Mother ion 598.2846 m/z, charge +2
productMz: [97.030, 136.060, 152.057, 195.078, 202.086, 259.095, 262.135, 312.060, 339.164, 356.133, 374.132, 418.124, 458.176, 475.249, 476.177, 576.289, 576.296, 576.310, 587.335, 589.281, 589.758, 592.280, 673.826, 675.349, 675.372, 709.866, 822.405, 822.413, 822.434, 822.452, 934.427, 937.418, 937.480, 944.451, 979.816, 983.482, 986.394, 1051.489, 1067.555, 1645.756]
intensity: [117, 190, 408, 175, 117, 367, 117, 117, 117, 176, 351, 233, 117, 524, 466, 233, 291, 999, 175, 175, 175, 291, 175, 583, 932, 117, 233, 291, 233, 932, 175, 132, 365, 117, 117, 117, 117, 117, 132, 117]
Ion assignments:
262.135 → y2
475.249 → y4
576.296 → y5
675.372 → y6
822.434 → y7
937.480 → y8
1051.489 → y9
374.132 → b4
934.427 → b9
589.281 → p-H2O 2+
589.758 → p-NH3 2+
Interpretation: GSNDFVTNVDK
Confidence: very strong, 99%
Also possible: -
Modified residues: none
Molecular formula: C50H78N14O20
Calculated monoisotopic mass: 1194.5517 Da
Precursor error: +2.5 ppm
Backbone bonds with an ion: 7 of 10
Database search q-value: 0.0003
Protein match: Nus factor SuhB (suhB, P0ADG6)
Protein positions: 35-45
Organism: Escherichia coli
Measured neutral mass: 1194.555 Da
Stretches of unproven order: G1-S2, N8-V9, D10-K11

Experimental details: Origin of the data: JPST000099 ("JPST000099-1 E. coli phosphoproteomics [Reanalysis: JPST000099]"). Material from Escherichia coli was analysed. Recorded for this sample: extract: phosphopeptide enrichment. Proteolysis was carried out with trypsin. The instrument used was TripleTOF 5600.